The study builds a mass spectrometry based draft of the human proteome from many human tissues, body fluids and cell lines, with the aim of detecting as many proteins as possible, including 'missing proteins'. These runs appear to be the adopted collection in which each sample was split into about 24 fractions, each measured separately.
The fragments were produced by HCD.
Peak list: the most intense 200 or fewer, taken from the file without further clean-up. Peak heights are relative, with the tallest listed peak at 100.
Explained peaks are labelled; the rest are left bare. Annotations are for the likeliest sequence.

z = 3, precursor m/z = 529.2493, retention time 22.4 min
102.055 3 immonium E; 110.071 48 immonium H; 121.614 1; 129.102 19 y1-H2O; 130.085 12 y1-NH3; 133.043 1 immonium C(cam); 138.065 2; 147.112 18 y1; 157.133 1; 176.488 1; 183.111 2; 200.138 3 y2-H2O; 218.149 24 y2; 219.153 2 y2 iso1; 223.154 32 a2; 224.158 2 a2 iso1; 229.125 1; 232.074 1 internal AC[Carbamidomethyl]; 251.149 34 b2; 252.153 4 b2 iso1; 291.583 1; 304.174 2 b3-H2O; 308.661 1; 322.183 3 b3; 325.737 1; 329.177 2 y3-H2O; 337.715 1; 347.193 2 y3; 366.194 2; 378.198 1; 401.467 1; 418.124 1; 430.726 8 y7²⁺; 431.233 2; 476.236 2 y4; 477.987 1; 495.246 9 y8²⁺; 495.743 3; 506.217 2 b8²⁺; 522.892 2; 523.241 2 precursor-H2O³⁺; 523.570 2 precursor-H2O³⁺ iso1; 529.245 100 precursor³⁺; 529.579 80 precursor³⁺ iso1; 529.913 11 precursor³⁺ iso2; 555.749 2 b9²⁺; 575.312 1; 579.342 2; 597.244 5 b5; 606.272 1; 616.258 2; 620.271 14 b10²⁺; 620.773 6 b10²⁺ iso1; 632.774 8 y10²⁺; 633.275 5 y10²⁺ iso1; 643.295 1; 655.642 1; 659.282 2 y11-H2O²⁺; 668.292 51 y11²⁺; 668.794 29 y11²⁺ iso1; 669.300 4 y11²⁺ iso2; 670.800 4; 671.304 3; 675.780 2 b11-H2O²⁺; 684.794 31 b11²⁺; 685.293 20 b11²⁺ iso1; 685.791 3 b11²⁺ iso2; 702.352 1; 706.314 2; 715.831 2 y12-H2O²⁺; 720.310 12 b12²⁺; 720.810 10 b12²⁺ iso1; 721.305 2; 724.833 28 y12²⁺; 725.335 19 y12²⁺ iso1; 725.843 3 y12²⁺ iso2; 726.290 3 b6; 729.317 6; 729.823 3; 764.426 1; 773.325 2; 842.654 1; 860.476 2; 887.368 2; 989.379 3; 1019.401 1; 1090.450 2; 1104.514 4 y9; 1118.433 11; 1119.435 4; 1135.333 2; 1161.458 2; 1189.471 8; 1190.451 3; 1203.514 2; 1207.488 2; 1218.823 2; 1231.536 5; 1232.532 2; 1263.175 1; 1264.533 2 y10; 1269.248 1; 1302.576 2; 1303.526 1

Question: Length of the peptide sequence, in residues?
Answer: 13 residues long.

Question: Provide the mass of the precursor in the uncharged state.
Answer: From (m/z − 1.00728) × 3 we get 1584.726 Da.

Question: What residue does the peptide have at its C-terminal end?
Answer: K (lysine).

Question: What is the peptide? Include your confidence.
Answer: HLAC[Carbamidomethyl]DEERVEEAK
Certainty: 0.90

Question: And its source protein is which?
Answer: 26S proteasome non-ATPase regulatory subunit 10 (PSMD10, O75832), residues 177 to 189.

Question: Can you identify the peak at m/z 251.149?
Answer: mz=251.149; ion=b2; description=the first 2 residues (HL), charge 1+

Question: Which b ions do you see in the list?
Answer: b2, b3, b5, b6, b8, b9, b10, b11 and b12.